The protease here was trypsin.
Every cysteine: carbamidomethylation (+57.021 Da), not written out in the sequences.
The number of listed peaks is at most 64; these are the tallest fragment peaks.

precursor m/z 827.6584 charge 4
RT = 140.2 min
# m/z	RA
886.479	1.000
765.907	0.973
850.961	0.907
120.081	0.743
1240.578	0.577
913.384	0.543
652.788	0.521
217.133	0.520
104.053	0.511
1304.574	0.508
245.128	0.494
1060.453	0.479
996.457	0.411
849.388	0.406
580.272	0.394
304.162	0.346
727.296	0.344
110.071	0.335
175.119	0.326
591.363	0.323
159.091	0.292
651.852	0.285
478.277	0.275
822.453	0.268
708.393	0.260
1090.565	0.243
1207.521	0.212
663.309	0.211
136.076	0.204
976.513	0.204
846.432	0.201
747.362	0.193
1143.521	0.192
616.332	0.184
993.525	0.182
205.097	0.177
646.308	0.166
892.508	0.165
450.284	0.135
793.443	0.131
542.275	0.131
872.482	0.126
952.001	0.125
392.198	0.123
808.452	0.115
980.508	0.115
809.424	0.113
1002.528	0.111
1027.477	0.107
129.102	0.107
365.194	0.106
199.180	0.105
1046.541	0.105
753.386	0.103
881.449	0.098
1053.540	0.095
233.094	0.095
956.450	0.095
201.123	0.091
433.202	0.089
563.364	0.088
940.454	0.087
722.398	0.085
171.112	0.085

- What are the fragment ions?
  * 175.119 = y1 +R
* 304.162 = y2 +E
* 433.202 = y3 +E
* 580.272 = y4 +F
* 913.384 = y6 +WM(ox)
* 1060.453 = y7 +F
* 1207.521 = y8 +F
* 1304.574 = y9 +P
* 652.788 = y9++
* 478.277 = b4
* 591.363 = b5 +I
* 722.398 = b6 +M
* 793.443 = b7 +A
* 892.508 = b8 +V
* 616.332 = b11++ +TTH
* 651.852 = b12++ +A
* 708.393 = b13++ +L
* 765.907 = b14++ +D
* 822.453 = b15++ +I
* 850.961 = b16++ +G
* 886.479 = b17++ +A
* 952.001 = b18++ +M
* 1002.528 = b19++ +T
* 663.309 = y5-CH4SO
* 849.388 = y6-CH4SO
* 996.457 = y7-CH4SO
* 1143.521 = y8-CH4SO
* 1240.578 = y9-CH4SO
* 993.525 = b19-H2O++
* 199.180 = a2
* 450.284 = a4
* 563.364 = a5
* 171.112 = internal AV
* 201.123 = internal VT
* 217.133 = internal PF-CO
* 233.094 = internal MT
* 245.128 = internal PF
* 365.194 = internal LNH
* 392.198 = internal PFF
* 104.053 = immonium M
* 110.071 = immonium H
* 120.081 = immonium F
* 159.091 = immonium W

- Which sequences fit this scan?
  1) ILNHIMAVTTHALDIGAMTPFFWM(ox)FEER [confident, 99%]

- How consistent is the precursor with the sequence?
  Error in ppm: +0.5 (calculated m/z 827.6580).

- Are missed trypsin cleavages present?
  No site was missed.